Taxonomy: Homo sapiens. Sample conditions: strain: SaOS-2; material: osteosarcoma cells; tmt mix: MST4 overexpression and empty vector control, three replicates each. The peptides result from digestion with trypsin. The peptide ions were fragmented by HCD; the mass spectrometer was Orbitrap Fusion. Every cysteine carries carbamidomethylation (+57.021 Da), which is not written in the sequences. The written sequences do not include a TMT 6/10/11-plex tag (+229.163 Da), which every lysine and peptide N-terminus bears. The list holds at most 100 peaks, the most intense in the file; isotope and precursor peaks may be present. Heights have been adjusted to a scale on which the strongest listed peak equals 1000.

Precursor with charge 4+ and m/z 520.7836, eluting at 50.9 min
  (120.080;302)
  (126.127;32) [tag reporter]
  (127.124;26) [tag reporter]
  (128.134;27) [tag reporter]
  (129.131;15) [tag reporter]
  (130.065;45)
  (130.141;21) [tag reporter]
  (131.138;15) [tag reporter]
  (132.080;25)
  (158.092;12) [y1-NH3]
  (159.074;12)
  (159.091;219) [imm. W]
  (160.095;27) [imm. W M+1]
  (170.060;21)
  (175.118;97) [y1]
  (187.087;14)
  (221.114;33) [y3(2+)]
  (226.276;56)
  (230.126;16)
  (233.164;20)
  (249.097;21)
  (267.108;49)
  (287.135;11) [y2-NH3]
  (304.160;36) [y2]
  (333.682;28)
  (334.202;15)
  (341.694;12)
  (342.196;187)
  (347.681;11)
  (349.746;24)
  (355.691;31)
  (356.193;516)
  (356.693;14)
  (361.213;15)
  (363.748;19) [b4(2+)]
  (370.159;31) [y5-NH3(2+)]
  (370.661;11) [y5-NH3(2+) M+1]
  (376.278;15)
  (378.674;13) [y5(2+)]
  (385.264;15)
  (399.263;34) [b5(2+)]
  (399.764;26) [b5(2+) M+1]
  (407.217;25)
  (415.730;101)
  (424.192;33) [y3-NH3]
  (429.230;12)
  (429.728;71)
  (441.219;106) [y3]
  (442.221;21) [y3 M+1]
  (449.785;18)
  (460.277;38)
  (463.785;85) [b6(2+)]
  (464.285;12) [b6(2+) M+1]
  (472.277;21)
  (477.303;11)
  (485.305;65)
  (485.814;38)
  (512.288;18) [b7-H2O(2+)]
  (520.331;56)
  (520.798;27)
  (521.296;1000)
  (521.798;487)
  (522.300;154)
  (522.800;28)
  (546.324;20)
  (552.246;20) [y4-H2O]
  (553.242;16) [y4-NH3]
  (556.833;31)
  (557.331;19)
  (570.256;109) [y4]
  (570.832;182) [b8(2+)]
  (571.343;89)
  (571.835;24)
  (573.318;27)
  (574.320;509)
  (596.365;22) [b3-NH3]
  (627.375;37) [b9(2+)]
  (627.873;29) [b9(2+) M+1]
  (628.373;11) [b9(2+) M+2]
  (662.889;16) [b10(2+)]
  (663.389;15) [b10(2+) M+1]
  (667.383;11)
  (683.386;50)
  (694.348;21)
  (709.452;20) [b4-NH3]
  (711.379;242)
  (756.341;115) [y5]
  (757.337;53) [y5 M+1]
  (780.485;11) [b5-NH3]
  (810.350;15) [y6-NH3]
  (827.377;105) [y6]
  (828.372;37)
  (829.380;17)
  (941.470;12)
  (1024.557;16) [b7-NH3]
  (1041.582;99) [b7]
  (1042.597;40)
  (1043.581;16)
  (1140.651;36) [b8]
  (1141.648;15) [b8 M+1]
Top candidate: RINLAEDVLAWEHER (0.99)
PTMs: only the fixed ones
Chemical formula: C89[13C]4H147N26[15N]O27
Cleavages seen: 11 of 14
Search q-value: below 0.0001
Protein: BOS complex subunit NCLN (NCLN, Q969V3)
Species: Homo sapiens
Neutral mass: 2079.105 Da